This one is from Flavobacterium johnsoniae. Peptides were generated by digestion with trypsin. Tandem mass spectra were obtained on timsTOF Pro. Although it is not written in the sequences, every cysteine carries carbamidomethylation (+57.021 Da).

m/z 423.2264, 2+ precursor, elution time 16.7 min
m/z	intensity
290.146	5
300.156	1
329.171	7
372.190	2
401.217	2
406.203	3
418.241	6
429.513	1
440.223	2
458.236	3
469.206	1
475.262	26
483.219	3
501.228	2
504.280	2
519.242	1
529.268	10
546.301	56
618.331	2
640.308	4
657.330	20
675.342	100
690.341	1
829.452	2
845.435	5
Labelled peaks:
ion	m/z
y2 +DR	290.15
y3 +K	418.24
y4 +G	475.26
y5 +A	546.30
y6 +E	675.34
b3 +GIE	300.16
y3-NH3	401.22
y4-NH3	458.24
y5-NH3	529.27
y6-H2O	657.33
y6-H2O 2+	329.17
int AGKD	372.19
Best hit: GIEAGKDR (99%)
Modified residues: none; Elemental formula: C34H60N12O13; Mass error: -2.4 ppm; Intensity explained: 89%; Protein's organism: Flavobacterium johnsoniae; Observed mass: 844.438 Da; Stretches of unproven order: G1-I2, D7-R8